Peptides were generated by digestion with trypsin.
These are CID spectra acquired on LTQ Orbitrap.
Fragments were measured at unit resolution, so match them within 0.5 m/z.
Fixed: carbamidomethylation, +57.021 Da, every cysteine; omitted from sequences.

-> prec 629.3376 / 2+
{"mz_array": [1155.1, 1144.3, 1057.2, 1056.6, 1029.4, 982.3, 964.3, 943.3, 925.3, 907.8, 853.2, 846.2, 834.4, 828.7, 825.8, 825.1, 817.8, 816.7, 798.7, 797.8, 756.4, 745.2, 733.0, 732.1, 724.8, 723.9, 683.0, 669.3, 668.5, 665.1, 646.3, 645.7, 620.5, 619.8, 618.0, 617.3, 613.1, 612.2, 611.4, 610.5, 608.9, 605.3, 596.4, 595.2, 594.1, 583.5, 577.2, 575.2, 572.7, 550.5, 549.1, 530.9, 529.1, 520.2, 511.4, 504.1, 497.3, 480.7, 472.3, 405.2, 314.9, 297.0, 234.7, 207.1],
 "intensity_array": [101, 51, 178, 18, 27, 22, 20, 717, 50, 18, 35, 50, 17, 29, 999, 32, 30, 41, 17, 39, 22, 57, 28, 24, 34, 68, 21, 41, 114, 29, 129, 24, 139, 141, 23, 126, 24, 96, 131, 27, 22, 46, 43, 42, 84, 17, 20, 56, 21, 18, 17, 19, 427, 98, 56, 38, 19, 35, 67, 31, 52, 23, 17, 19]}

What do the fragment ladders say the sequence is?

The precursor at m/z 629.3376 with charge 2+ has a neutral mass of 1256.661 Da.

y series, read from the C-terminus, beginning at water plus a proton (19.018):
y? 504.1: +485.1 = residues left unassigned
y? 575.2: +71.1 = A
y? 646.3: +71.1 = A
y? 745.2: +98.9 = V
y? 846.2: +101.0 = T
y? 943.3: +97.1 = P
y? 1057.2: +113.9 = N
y? 1144.3: +87.1 = S
How far from the last y ion to MH+? 113.4 = L/I

b ions: N-terminus first, starting mass one proton (1.007):
b? 314.9: +313.9 = a gap consistent with K/Q + W
b? 612.2: +297.3 = a gap consistent with C(+57.02) + H
b? 683.0: +70.8 = A
b? 853.2: +170.2 = a gap consistent with A + V, or G + L/I
b? 982.3: +129.1 = E
How far from the last b ion to MH+ minus water? 257.4 = a gap consistent with A + W, or C(+57.02) + P, or E + K/Q, or R + T

b 853.2 plus y 504.1 differs from the neutral mass plus two protons by 98.6 = V

That gives LSNPTVAAVE<gap 257.4>; these steps do not settle the rest. L is written for L/I.

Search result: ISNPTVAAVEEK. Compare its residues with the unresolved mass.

257.4 Da is EK, whose residues add up to 257.138.
Peptide mass: 1256.661 Da (calculated).

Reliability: very high
Assignments: {"297.0": "b(3)-H2O", "314.9": "b(3)", "472.3": "y(9)++", "504.1": "y(4)", "520.2": "y(10)-H2O++", "529.1": "y(10)++", "572.7": "y(11)++", "575.2": "y(5)", "594.1": "b(6)-H2O", "612.2": "b(6)", "613.1": "b(6) isotope", "646.3": "y(6)", "665.1": "b(7)-H2O", "683.0": "b(7)", "745.2": "y(7)", "846.2": "y(8)", "853.2": "b(9)", "925.3": "y(9)-H2O", "943.3": "y(9)", "964.3": "b(10)-H2O", "982.3": "b(10)", "1057.2": "y(10)", "1144.3": "y(11)"}